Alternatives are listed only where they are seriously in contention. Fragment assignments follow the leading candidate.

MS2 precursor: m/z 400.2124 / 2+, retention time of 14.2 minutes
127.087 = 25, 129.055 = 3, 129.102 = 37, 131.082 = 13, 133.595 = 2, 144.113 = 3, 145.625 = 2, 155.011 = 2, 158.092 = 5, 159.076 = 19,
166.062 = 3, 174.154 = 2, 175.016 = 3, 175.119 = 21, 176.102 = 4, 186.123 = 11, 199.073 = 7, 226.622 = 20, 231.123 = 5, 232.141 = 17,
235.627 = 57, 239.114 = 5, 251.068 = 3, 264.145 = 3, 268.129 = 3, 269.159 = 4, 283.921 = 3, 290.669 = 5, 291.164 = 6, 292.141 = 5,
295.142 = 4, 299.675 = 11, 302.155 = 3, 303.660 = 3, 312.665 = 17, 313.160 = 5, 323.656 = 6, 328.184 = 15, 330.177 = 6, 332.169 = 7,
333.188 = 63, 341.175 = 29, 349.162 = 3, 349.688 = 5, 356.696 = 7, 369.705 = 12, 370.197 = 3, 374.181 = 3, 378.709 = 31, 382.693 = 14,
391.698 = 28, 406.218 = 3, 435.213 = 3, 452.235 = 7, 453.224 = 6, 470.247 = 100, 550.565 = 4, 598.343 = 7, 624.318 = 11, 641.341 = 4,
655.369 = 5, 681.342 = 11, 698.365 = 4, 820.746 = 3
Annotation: 131.082 (a2) | 158.092 (y1-NH3) | 159.076 (b2) | 175.119 (y1) | 226.622 (y4-H2O²⁺) | 232.141 (y2) | 235.627 (y4²⁺) | 239.114 (HT internal) | 312.665 (y5-NH3²⁺) | 330.177 (b3) | 333.188 (y3) | 341.175 (y6-NH3²⁺) | 349.688 (y6²⁺) | 391.698 (precursor-NH3²⁺) | 452.235 (y4-H2O) | 453.224 (y4-NH3) | 470.247 (y4) | 624.318 (y5-NH3) | 641.341 (y5) | 681.342 (y6-NH3) | 698.365 (y6)
Possible peptides: {"TGK(+43.01)HTGR": "85%", "none of these": "15%"}
Theoretical neutral mass: 798.4096 Da
Precursor error: +0.7 ppm
Explained intensity: 60%
Organism: Salpingoeca rosetta
Precursor neutral mass: 798.410 Da
Stretches of unproven order: none

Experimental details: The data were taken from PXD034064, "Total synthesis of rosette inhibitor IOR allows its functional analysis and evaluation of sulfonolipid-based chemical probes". The digest was prepared with trypsin.